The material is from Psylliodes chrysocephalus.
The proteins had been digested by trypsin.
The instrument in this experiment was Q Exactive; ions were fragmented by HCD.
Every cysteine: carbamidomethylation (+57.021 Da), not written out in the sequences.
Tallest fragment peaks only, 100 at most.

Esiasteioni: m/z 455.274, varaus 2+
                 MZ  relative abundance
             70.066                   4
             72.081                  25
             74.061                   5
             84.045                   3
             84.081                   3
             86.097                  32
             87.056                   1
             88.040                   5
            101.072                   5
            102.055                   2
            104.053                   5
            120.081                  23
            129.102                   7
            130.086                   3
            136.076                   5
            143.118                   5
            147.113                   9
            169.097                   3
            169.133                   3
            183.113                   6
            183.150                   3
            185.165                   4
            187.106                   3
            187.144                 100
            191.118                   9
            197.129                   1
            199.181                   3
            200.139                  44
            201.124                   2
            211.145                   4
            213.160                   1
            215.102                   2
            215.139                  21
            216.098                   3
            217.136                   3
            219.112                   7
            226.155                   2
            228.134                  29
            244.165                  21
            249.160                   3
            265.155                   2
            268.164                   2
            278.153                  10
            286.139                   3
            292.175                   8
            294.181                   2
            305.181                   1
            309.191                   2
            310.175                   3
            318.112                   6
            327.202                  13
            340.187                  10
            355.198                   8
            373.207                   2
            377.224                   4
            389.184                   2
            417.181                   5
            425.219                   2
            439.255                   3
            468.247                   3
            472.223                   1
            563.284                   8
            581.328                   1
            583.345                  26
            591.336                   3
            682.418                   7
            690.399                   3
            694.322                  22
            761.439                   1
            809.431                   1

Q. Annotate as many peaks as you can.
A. 70.066 -> immonium P, 72.081 -> immonium V, 84.045 -> immonium E-H2O, 84.081 -> immonium K-NH3, 86.097 -> immonium L/I, 87.056 -> a1, 102.055 -> immonium E, 129.102 -> y1-H2O, 130.086 -> y1-NH3, 147.113 -> y1, 169.133 -> int(VP-CO), 183.150 -> int(PI-CO), 185.165 -> int(LV-CO), 197.129 -> int(VP), 200.139 -> a2, 211.145 -> int(PI), 213.160 -> int(LV), 226.155 -> y2-H2O, 228.134 -> b2, 244.165 -> y2, 292.175 -> y5 2+, 309.191 -> b3-H2O, 310.175 -> b3-NH3, 327.202 -> b3, 340.187 -> int(PIE), 355.198 -> y3-H2O, 373.207 -> y3, 439.255 -> int(VPIE), 583.345 -> y5, 682.418 -> y6

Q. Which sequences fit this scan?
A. NLVPIEPK
Probability correct: 0.98
Alternative assignments: nothing close

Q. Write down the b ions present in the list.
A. b2 and b3.

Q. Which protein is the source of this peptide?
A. Purine nucleoside phosphorylase (PSYICH_LOCUS2166, A0A9P0CKA0), residues 53 to 60.

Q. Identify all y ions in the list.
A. y1, y2, y3, y5 and y6.

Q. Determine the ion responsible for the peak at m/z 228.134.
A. The ion b2 accounts for m/z 228.134: the first 2 residues (NL), charge 1+.